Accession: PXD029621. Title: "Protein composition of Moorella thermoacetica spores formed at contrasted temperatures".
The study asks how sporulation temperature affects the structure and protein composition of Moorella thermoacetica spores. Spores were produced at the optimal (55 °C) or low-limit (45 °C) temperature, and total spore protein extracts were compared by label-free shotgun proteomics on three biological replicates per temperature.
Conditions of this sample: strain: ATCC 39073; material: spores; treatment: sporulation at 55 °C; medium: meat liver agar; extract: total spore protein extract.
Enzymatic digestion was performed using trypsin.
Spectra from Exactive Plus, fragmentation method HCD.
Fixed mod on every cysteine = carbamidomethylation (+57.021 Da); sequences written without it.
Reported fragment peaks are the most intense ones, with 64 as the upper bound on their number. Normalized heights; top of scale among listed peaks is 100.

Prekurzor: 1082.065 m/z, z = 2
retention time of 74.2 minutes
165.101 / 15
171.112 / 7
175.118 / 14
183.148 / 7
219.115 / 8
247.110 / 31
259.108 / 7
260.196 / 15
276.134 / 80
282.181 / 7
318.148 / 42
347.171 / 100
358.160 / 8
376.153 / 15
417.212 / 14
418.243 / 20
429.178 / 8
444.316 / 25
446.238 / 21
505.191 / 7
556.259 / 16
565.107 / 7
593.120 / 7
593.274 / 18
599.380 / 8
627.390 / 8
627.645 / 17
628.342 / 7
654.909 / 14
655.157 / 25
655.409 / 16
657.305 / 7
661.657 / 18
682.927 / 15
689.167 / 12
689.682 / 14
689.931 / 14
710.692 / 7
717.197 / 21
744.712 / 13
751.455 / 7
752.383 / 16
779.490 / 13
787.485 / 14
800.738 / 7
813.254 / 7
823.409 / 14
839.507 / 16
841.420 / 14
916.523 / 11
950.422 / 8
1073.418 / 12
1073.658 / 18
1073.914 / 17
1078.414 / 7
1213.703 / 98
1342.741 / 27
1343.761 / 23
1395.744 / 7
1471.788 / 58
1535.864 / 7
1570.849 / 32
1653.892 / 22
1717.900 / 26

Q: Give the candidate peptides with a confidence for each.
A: FQAVM[+15.9949]VEEPTVEETIAILK [confident]

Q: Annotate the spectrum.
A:
int. AV 171.112
int. VM[+15.9949]-CO 219.115
int. VM[+15.9949] 247.110
b2-NH3+ 259.108
y2+ 260.196
b2+ 276.134
int. AVM[+15.9949] 318.148
b3+ 347.171
int. VEE 358.160
int. M[+15.9949]VE 376.153
int. AVM[+15.9949]V 417.212
a4+ 418.243
y4+ 444.316
b4+ 446.238
int. M[+15.9949]VEE 505.191
int. PTVEE 556.259
b5+ 593.274
b6-CH4SO+ 628.342
int. PTVEET 657.305
y7+ 787.485
y8+ 916.523
b8+ 950.422
y11+ 1213.703
y12+ 1342.741
y13+ 1471.788
y14+ 1570.849
y15-CH4SO+ 1653.892
y15+ 1717.900

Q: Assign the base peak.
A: m/z 347.171 represents b3+, namely the first 3 residues (FQA), charge 1+.

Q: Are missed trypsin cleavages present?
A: Zero missed sites.

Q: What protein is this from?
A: ATPases with chaperone activity, ATP-binding subunit (Moth_0162, Q2RM39), residues 365 to 383; the same sequence is also encoded elsewhere (other genes: 1).